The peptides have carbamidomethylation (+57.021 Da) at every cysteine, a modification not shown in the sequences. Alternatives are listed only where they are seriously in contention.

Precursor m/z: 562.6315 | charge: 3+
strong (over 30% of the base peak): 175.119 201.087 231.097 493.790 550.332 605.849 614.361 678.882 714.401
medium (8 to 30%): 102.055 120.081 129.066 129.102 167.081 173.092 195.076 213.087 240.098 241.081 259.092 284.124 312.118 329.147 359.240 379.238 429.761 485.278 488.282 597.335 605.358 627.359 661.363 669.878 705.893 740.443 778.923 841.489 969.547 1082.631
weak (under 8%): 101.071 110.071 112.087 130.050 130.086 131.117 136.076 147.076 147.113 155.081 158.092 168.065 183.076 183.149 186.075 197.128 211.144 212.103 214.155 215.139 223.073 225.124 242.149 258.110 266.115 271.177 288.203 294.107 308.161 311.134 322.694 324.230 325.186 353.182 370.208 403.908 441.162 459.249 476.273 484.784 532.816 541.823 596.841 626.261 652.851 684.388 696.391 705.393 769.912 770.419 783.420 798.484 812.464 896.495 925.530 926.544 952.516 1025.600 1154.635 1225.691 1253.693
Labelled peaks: 101.071 is imm Q, 102.055 is a1, 112.087 is imm R-NH3, 158.092 is y1-NH3, 173.092 is int. EA-CO, 175.119 is y1, 183.076 is int. EA-H2O, 197.128 is int. TL-H2O, 201.087 is int. EA, 214.155 is int. QL-CO, 215.139 is int. TL, 231.097 is a2, 240.098 is int. EQ-H2O, 241.081 is b2-H2O, 242.149 is int. QL, 258.110 is int. EQ, 259.092 is b2, 271.177 is y2-NH3, 288.203 is y2, 311.134 is int. AEQ-H2O, 312.118 is b3-H2O, 322.694 is y5 2+, 329.147 is int. AEQ, 359.240 is y3, 370.208 is int. QLQ, 379.238 is y6 2+, 429.761 is y7 2+, 441.162 is b4-H2O, 484.784 is y8-H2O 2+, 485.278 is y8-NH3 2+, 488.282 is y4, 493.790 is y8 2+, 541.823 is y9-NH3 2+, 550.332 is y9 2+, 605.358 is y10-H2O 2+, 605.849 is y10-NH3 2+, 614.361 is y10 2+, 627.359 is y5-NH3, 669.878 is y11-H2O 2+, 678.882 is y11 2+, 705.393 is y12-H2O 2+, 705.893 is y12-NH3 2+, 714.401 is y12 2+, 740.443 is y6-NH3, 769.912 is y13-H2O 2+, 770.419 is y13-H2O 2+ 13C, 778.923 is y13 2+, 841.489 is y7-NH3, 969.547 is y8-NH3, 1082.631 is y9-NH3
Rank 1: EEAEQLQTLREALR
Match confidence: firm
Calculated monoisotopic mass: 1684.8744 Da; Measured neutral mass: 1684.873 Da; Residues the ladder does not order: none

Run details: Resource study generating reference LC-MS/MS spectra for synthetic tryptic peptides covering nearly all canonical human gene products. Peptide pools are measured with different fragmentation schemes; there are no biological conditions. Sample conditions: run type: standard. Fragmentation used: HCD. The sample consists of synthetic peptides.